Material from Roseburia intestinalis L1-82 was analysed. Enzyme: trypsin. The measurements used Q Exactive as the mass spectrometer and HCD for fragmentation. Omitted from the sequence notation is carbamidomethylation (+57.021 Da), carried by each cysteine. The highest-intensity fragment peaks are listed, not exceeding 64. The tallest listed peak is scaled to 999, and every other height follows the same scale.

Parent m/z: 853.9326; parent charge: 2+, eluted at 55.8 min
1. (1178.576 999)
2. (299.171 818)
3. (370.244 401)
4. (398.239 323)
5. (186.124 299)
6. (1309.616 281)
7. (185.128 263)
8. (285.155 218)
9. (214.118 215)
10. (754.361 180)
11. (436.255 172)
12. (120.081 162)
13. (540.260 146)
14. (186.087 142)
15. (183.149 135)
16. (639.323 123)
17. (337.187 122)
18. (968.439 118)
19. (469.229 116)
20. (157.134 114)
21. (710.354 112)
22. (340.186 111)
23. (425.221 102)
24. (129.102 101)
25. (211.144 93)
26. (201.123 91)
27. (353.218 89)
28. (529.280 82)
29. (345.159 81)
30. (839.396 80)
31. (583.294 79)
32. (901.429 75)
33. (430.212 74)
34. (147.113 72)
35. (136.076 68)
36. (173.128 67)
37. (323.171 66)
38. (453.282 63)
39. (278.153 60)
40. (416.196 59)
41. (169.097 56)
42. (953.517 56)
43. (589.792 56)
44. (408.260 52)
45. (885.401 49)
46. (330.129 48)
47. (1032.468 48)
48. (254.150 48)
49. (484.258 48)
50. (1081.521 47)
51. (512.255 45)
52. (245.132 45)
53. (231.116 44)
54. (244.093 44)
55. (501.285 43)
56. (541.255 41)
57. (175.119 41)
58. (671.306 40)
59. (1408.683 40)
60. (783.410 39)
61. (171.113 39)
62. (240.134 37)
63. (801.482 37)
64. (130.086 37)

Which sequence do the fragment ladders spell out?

A neutral mass of 1705.851 Da follows from the precursor at m/z 853.9326 with charge 2+.

Reading the y ions from the C-terminus, with water plus a proton (19.018) as the start:
y1 147.113: +128.095 = K
y2 278.153: +131.040 = M
y3 425.221: +147.068 = F
y5 639.323: +214.102 = a gap that may be D + V (this step gives no order)
y6 710.354: +71.031 = A
y7 839.396: +129.042 = E
y8 968.439: +129.043 = E
y9 1081.521: +113.082 = L/I
y10 1178.576: +97.055 = P
y11 1309.616: +131.040 = M
y12 1408.683: +99.067 = V
Last y ion to whole peptide (MH+): 298.17 = a gap, left open

b-ion series, N-terminus onward, starting at 1.007 (a proton):
b2 185.128: +184.121 = a gap that may be A + L/I (this step gives no order)
b3 299.171: +114.043 = N
b4 398.239: +99.068 = V
b5 529.280: +131.041 = M

Putting the steps together: [gap 184.121]NVMPLEEA[gap 214.102]FMK. This is not a full sequence. Each L may be isoleucine.

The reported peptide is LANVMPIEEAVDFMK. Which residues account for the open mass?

184.121 Da is LA, whose residues add up to 184.121.
214.102 Da is VD, whose residues add up to 214.095.
Whole peptide: calculated 1705.842 Da, measured 1705.851.

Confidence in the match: firm
Fragment annotation: 147.113: y1, 278.153: y2, 425.221: y3, 639.323: y5, 710.354: y6, 839.396: y7, 968.439: y8, 1081.521: y9, 1178.576: y10, 589.792: y10^2, 1309.616: y11, 1408.683: y12, 185.128: b2, 299.171: b3, 398.239: b4, 529.280: b5, 129.102: y1-18, 130.086: y1-17, 512.255: b5-17, 157.134: a2, 370.244: a4, 501.285: a5, 171.113: int(AV), 183.149: int(PI-28), 186.087: int(AN), 186.124: int(NV-28), 211.144: int(PI), 214.118: int(NV), 231.116: int(VM), 285.155: int(ANV), 330.129: int(EEA), 340.186: int(PIE), 345.159: int(NVM), 416.196: int(ANVM), 469.229: int(PIEE), 120.081: F immonium